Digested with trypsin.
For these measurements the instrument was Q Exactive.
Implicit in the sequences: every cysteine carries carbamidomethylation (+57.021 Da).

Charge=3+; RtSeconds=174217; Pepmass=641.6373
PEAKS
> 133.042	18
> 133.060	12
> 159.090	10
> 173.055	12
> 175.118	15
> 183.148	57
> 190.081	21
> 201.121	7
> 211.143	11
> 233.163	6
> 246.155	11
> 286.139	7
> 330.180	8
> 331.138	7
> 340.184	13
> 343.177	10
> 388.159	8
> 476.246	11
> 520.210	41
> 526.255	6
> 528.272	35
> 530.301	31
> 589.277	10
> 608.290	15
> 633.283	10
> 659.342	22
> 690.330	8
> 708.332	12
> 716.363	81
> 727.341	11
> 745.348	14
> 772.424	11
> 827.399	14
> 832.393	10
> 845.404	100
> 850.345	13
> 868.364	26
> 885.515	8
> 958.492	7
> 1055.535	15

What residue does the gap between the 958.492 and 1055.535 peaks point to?
The gap amounts to 97.043; the matching residue is proline (P) at residue mass 97.053.

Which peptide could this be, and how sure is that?
FSIQTMCPIEGEGNIAR, probability 0.99

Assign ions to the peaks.
133.042: C(cam) immonium
175.118: y1
183.148: internal PI-CO
201.121: internal SI
211.143: internal PI
246.155: y2
340.184: internal PIE
476.246: b4
528.272: y10²⁺
530.301: y5
608.290: y11²⁺
659.342: y6
690.330: b6-H2O
708.332: b6
716.363: y7
827.399: y8-H2O
845.404: y8
850.345: b7-H2O
868.364: b7
958.492: y9
1055.535: y10

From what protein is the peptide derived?
Aminoacyl tRNA synthase complex-interacting multifunctional protein 2 (AIMP2, Q13155), residues 199 to 215.